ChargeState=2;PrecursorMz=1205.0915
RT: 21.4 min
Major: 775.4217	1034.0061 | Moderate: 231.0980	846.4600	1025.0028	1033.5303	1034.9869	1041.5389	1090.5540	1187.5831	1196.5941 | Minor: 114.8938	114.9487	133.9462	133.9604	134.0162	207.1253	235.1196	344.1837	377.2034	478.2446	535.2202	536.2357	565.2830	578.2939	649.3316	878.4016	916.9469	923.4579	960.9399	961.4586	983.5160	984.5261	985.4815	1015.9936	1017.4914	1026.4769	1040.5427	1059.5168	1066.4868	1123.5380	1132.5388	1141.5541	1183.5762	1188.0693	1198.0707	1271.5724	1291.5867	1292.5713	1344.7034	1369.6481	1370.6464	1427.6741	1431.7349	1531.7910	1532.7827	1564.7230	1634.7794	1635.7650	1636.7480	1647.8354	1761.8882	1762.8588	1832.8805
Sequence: TEIPHANDTSFGVGHAPLSTTEK
How sure: 99%
Molecular formula: C104H161N29O37 | Calculated monoisotopic mass: 2408.1608 Da | Explained intensity: 31% | Bonds covered: 12 of 22 | Taxon: Methanococcus maripaludis | Order taken from the database: T1-E2, P4-H5, N7-D8, T9-S10, F11-V13, P17-L18, S19-T20, T21-K23
Peak identities: y7 at 775.4217 | y8 at 846.4600 | b2 at 231.0980 | y20-NH3++ at 1025.0028 | y10 13C at 1041.5389 | y10 at 1040.5427 | y5 at 565.2830 | b8 at 878.4016 | b6 at 649.3316 | b5 at 578.2939 | b13 13C at 1370.6464 | b16 at 1634.7794 | b13 at 1369.6481 | y3 at 377.2034 | b3 at 344.1837 | y15 at 1531.7910 | b22-NH3++ at 1123.5380 | y9 at 983.5160 | b10 at 1066.4868

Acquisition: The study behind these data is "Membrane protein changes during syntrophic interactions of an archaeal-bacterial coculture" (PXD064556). The study covers Nitratidesulfovibrio vulgaris str. Hildenborough and Methanococcus maripaludis S2. The sample: treatment: monoculture; material: whole cells; medium: CCMA medium, anaerobic, 37 °C; time: stationary phase. Cleavage enzyme: trypsin. Fragmentation: HCD; instrument: Orbitrap Exploris 480.